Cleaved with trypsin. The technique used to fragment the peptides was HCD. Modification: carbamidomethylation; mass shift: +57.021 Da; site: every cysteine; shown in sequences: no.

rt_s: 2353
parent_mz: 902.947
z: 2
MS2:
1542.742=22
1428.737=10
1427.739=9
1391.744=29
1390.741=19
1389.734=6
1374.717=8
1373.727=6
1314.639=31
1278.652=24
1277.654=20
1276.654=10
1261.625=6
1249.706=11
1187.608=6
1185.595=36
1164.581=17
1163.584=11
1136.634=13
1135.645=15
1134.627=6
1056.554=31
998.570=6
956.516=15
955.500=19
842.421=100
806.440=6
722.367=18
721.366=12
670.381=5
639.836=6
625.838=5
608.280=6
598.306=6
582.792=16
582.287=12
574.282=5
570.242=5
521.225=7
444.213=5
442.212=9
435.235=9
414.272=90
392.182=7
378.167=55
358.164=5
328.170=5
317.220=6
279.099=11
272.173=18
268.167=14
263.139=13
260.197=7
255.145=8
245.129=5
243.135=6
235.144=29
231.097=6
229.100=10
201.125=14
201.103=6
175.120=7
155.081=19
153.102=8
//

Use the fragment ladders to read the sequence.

Given a precursor m/z of 902.947 and a charge of 2+, the neutral mass equals 1803.879 Da.

y ladder (C-terminus first), start = water + proton (19.018):
y1 175.120: +156.102 = R
y2 272.173: +97.053 = P
y3 435.235: +163.062 = Y
y4 598.306: +163.071 = Y
y6 842.421: +244.115 = a mass that would fit F + P, or L/I + M
y7 955.500: +113.079 = L/I
y8 1056.554: +101.054 = T
y9 1185.595: +129.041 = E
y10 1314.639: +129.044 = E
y11 1427.739: +113.100 = L/I
The whole peptide (MH+) lies 377.15 above the last y ion, matching unidentified residues

b series read N-terminus first; origin at a proton (1.007):
b2 263.139: +262.132 = a mass that would fit V + Y
b3 378.167: +115.028 = D

Sequence with mass gaps: [262.132]DLEETL[244.115]YYPR. I and L are not distinguished.

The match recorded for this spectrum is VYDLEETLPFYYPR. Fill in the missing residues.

VY accounts for the 262.132 gap (calc. 262.132).
PF accounts for the 244.115 gap (calc. 244.121).
Whole peptide: calculated 1803.872 Da, measured 1803.879.

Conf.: high
Fragment matches: 175.120 -> y1 +R, 272.173 -> y2 +P, 435.235 -> y3 +Y, 598.306 -> y4 +Y, 842.421 -> y6 +PF, 955.500 -> y7 +L, 1056.554 -> y8 +T, 1185.595 -> y9 +E, 1314.639 -> y10 +E, 1427.739 -> y11 +L, 1542.742 -> y12 +D, 263.139 -> b2 +VY, 378.167 -> b3 +D, 255.145 -> y2-17, 245.129 -> b2-18, 235.144 -> a2, 231.097 -> ET internal, 243.135 -> LE internal, 279.099 -> YD internal, 358.164 -> DLE internal, 392.182 -> YDL internal, 521.225 -> YDLE internal, 1428.737 -> y11 M+1